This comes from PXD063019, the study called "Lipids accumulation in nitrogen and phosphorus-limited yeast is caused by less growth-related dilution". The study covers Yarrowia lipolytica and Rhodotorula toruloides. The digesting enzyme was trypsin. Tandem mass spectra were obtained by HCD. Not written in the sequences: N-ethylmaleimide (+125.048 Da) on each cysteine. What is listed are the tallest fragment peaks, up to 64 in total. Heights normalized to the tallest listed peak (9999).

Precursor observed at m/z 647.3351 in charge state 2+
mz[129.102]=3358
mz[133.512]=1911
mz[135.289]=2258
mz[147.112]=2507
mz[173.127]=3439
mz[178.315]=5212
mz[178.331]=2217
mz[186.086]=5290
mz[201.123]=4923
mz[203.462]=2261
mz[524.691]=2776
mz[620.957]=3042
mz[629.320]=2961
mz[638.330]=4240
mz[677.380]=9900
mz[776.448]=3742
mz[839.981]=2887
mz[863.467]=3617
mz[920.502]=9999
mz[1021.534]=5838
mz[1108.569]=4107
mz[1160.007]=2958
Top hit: ANSTGSVGTIASTK
Chance of being right: 50%
Close rivals: ANSTGSVGTLASTK (confidence 50%)
The I/L forms fit the peaks equally well.
Measured neutral mass: 1292.656 Da
Marked peaks under the best match: 920.502 is y10, 677.380 is y7, 1021.534 is y11, 186.086 is b2, 638.330 is precursor-H2O^2, 1108.569 is y12, 776.448 is y8, 863.467 is y9, 129.102 is y1-H2O, 147.112 is y1